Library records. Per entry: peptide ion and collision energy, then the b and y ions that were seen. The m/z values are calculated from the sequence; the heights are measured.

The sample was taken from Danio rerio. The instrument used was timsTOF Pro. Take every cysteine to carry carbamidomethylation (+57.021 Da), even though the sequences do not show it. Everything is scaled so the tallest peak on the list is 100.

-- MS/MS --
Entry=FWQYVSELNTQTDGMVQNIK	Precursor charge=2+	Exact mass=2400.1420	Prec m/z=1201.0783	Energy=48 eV
Ion m/z	rel. int.	label
1590.78	13	y14
1461.74	13	y13
1348.65	41	y12
1234.61	78	y11
1167.55	91	b9
1133.56	48	y10
1053.50	75	b8
1005.50	91	y9
940.42	36	b7
904.46	68	y8
811.38	58	b6
789.43	13	y7
732.41	61	y6
724.35	100	b5
625.28	45	b4
601.37	68	y5
502.30	64	y4
462.21	64	b3
374.24	16	y3
334.15	33	b2
260.20	87	y2

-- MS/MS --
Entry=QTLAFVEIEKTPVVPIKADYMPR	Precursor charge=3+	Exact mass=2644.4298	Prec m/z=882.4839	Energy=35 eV
Ion m/z	rel. int.	label
1486.81	12	y13
1385.76	12	y12
1260.68	12	b11
1259.19	5	y22^2
1208.67	41	y21^2
1189.64	26	y10
1159.64	5	b10
1152.13	39	y20^2
1116.61	30	y19^2
1090.57	54	y9
1043.07	84	y18^2
1040.59	40	b19^2
1031.54	22	b9
993.54	63	y17^2
993.52	12	y8
983.07	23	b18^2
947.56	8	b17^2
929.02	40	y16^2
902.50	16	b8
883.51	82	b16^2
880.43	39	y7
872.48	27	y15^2
826.97	49	b15^2
807.96	28	y14^2
789.41	23	b7
778.44	37	b14^2
752.34	34	y6
743.91	30	y13^2
728.91	34	b13^2
693.38	42	y12^2
681.30	15	y5
679.37	22	b12^2
660.37	11	b6
644.86	34	y11^2
630.85	49	b11^2
595.32	58	y10^2
580.32	22	b10^2
566.28	53	y4
561.30	67	b5
545.79	100	y9^2
497.26	34	y8^2
440.72	29	y7^2
414.23	59	b4
403.21	11	y3
343.20	6	b3
272.17	25	y2
230.11	23	b2

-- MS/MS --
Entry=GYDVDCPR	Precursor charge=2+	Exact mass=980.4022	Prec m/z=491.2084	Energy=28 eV
Ion m/z	rel. int.	label
761.32	100	y6
646.30	87	y5
547.23	32	y4
432.20	82	y3
336.12	49	b3
221.09	44	b2

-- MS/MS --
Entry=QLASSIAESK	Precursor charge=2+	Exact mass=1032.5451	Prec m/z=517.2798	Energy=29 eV
Ion m/z	rel. int.	label
905.49	60	y9
887.45	18	b9
792.41	27	y8
721.37	54	y7
671.37	33	b7
634.34	75	y6
600.34	15	b6
547.31	100	y5
487.25	34	b5
434.22	98	y4
363.19	57	y3
313.19	60	b3
234.14	90	y2

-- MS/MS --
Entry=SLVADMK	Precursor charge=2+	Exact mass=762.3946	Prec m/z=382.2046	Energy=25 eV
Ion m/z	rel. int.	label
676.37	3	y6
563.29	100	y5
486.26	9	b5
464.22	89	y4
393.18	39	y3
300.19	26	b3
278.15	58	y2

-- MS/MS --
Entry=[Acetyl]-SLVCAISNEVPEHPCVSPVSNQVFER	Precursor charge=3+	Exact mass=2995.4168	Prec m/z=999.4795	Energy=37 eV
Ion m/z	rel. int.	label
1328.12	100	y23^2
1248.10	40	y22^2
1212.59	52	b11
1212.58	42	y21^2
1162.59	12	y10
1156.04	29	y20^2
1115.54	18	b10
1112.53	33	y19^2
1075.55	11	y9
1059.50	33	b19^2
1055.50	52	y18^2
1016.47	25	b9
990.98	62	y17^2
941.45	48	y16^2
892.92	9	y15^2
887.43	13	b8
879.43	9	y7
828.40	73	y14^2
773.39	20	b7
759.87	44	y13^2
686.35	77	b6
581.80	60	y10^2
573.27	59	b5
538.28	23	y9^2
502.23	9	b4
451.23	22	y3
342.20	68	b3
243.13	41	b2

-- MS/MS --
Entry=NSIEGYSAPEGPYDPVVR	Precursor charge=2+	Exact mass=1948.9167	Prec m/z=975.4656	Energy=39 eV
Ion m/z	rel. int.	label
1199.61	14	y11
1128.57	97	y10
845.45	35	y7
822.36	27	b8
751.33	43	b7
664.29	30	b6
585.34	58	y5
501.23	51	b5
470.31	56	y4
444.21	59	b4
315.17	100	b3
274.19	15	y2

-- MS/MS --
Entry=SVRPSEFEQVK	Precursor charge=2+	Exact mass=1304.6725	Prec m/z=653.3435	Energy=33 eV
Ion m/z	rel. int.	label
1159.57	25	b10
1060.51	39	b9
963.48	20	y8
932.45	100	b8
866.43	10	y7
803.40	56	b7
779.39	4	y6
656.34	91	b6
650.35	20	y5
527.29	17	b5
503.28	29	y4
440.26	3	b4
374.24	25	y3
343.21	60	b3
246.18	13	y2

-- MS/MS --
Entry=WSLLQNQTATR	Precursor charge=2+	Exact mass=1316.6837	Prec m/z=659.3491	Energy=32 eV
Ion m/z	rel. int.	label
1143.58	8	b10
1131.61	23	y10
1044.58	12	y9
931.50	79	y8
870.45	5	b7
818.41	100	y7
742.39	9	b6
690.35	94	y6
628.35	8	b5
576.31	33	y5
500.29	11	b4
448.25	25	y4
387.20	20	b3
347.20	28	y3
276.17	21	y2
274.12	43	b2

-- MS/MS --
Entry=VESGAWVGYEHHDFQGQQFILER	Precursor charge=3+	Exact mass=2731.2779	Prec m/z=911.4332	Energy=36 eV
Ion m/z	rel. int.	label
1252.59	68	y21^2
1209.07	58	y20^2
1180.56	12	y19^2
1145.05	38	y18^2
1052.01	51	y17^2
1002.47	74	y16^2
964.42	33	b17^2
949.44	14	b9
900.39	96	b16^2
892.43	38	y14^2
871.88	47	b15^2
805.46	33	y6
786.38	53	b8
729.36	67	b7
677.40	39	y5
630.29	17	b6
444.21	40	b5
304.16	100	y2

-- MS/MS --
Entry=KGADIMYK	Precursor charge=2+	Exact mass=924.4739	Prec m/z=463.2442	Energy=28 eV
Ion m/z	rel. int.	label
797.39	41	y7
779.38	16	b7
740.36	40	y6
669.33	16	y5
616.31	24	b6
554.30	13	y4
485.27	48	b5
441.22	26	y3
372.19	47	b4
310.18	100	y2
257.16	15	b3